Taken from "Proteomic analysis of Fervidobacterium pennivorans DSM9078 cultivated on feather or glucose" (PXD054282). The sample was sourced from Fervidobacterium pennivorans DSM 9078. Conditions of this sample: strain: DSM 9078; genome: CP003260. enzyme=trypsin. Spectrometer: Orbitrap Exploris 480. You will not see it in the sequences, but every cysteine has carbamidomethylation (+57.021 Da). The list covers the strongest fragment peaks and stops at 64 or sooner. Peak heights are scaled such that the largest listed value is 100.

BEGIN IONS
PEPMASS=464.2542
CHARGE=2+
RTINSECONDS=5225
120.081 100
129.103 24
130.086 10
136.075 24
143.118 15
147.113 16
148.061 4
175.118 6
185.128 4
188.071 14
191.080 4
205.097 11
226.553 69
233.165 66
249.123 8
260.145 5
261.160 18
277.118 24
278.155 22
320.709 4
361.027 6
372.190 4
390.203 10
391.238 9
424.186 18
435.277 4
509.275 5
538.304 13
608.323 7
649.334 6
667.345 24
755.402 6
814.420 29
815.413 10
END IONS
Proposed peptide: LFEFLMK
Match confidence: 99%
Elemental formula: C46H70N8O10S; Calculated mass: 926.4936 Da; Share of listed intensity explained: 68%; Backbone bonds with an ion: 6 of 6; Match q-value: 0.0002; Observed mass: 926.494 Da; Order not fixed by the main ion series: none
Identified fragments:
  120.081 immonium F
  129.103 y1-H2O
  130.086 y1-NH3
  147.113 y1
  233.165 a2
  249.123 internal-FE-CO
  260.145 y2-H2O
  261.160 b2
  277.118 internal-FE
  278.155 y2
  372.190 b3-H2O
  390.203 b3
  391.238 y3
  424.186 internal-FEF
  538.304 y4
  649.334 y5-H2O
  667.345 y5
  814.420 y6